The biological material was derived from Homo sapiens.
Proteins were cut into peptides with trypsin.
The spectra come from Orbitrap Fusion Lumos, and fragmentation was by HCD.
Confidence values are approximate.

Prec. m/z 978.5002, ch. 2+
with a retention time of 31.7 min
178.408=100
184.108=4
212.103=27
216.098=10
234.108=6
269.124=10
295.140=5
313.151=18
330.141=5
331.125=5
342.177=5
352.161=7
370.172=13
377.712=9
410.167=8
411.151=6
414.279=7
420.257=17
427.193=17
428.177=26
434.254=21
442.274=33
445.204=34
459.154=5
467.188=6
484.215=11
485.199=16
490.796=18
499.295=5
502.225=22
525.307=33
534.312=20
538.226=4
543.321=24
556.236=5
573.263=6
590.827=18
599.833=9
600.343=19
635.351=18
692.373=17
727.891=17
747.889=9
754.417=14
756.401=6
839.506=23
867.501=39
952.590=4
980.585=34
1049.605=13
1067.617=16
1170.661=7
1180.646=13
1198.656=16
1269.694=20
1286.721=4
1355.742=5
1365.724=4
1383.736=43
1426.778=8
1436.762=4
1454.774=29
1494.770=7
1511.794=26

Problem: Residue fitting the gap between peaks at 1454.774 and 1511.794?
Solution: A difference of 57.020 is observed; it matches glycine (G), residue mass 57.021.

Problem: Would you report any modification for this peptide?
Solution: The answer is yes: a TMTpro tag on the N-terminus.

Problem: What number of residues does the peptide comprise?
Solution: A total of 17 residues.

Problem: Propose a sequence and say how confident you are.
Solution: [TMTpro]-HTGPGILSMANAGPNTN, probability 0.99

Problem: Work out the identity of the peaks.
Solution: 234.108 is y2 | 445.204 is y4 | 502.225 is y5 | 573.263 is y6 | 442.274 is b1 | 543.321 is b2 | 600.343 is b3 | 754.417 is b5 | 867.501 is b6 | 980.585 is b7 | 1067.617 is b8 | 534.312 is b8(2+) | 1198.656 is b9 | 599.833 is b9(2+) | 1269.694 is b10 | 635.351 is b10(2+) | 1383.736 is b11 | 692.373 is b11(2+) | 1454.774 is b12 | 727.891 is b12(2+) | 1511.794 is b13 | 756.401 is b13(2+) | 216.098 is y2-H2O | 330.141 is y3-H2O | 331.125 is y3-NH3 | 427.193 is y4-H2O | 428.177 is y4-NH3 | 484.215 is y5-H2O | 485.199 is y5-NH3 | 556.236 is y6-NH3 | 525.307 is b2-H2O | 1049.605 is b8-H2O | 1180.646 is b9-H2O | 590.827 is b9-H2O(2+) | 1365.724 is b11-H2O | 1436.762 is b12-H2O | 1494.770 is b13-NH3 | 747.889 is b13-NH3(2+) | 414.279 is a1 | 839.506 is a6 | 952.590 is a7 | 1170.661 is a9 | 1355.742 is a11 | 1426.778 is a12 | 184.108 is PN-CO internal | 212.103 is PN internal | 269.124 is GPN internal | 295.140 is PNT-H2O internal | 313.151 is PNT internal | 370.172 is GPNT internal

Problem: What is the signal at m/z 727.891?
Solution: m/z 727.891 is identified as b12(2+), representing the first 12 residues (HTGPGILSMANA), charge 2+.

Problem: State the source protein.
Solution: Peptidyl-prolyl cis-trans isomerase A (PPIA, P62937), residues 92 to 108.